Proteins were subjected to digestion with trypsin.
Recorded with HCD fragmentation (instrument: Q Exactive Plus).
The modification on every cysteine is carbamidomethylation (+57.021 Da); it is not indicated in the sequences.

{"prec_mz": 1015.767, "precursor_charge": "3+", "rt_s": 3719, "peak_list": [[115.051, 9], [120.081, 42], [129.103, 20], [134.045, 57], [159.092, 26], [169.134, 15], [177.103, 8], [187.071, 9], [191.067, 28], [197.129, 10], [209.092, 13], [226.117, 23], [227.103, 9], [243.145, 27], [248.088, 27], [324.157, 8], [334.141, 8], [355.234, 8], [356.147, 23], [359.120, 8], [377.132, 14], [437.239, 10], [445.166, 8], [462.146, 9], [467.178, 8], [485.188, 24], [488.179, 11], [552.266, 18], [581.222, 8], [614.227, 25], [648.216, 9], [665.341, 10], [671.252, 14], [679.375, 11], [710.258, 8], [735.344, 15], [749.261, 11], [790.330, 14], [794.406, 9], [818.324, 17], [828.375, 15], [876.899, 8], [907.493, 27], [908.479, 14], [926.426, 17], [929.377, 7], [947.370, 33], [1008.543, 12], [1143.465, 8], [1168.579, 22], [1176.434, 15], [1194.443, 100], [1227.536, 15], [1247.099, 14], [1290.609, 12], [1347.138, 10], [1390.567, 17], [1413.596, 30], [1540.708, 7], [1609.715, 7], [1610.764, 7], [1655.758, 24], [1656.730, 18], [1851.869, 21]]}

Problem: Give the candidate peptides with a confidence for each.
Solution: NKPPEIDITCWDADPVPEEEEGFEGGD (0.99)

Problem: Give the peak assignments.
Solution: y1 134.05, y2 191.07, y3 248.09, y4 377.13, y6 581.22, y7 710.26, y11 1194.44, y13 1390.57, b2 243.15, b6 679.38, b7 794.41, b8 907.49, b9 1008.54, b10 1168.58, b12^2 735.34, b13 1540.71, b14 1655.76, b14^2 828.38, b15^2 876.90, b16 1851.87, b16^2 926.43, y4-H2O 359.12, y11-H2O 1176.43, b2-NH3 226.12, internal GG 115.05, internal PV-CO 169.13, internal DA 187.07, internal PV 197.13, internal PE-H2O 209.09, internal PE 227.10, internal PPE 324.16, internal EGF 334.14, internal PEE 356.15, internal PPEI 437.24, internal CWD 462.15, internal PEEE 485.19, internal WDAD 488.18, internal PPEID 552.27, internal PEEEEG 671.25, Imm-F 120.08, Imm-W 159.09

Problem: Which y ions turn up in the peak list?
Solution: y1, y2, y3, y4, y6, y7, y11 and y13.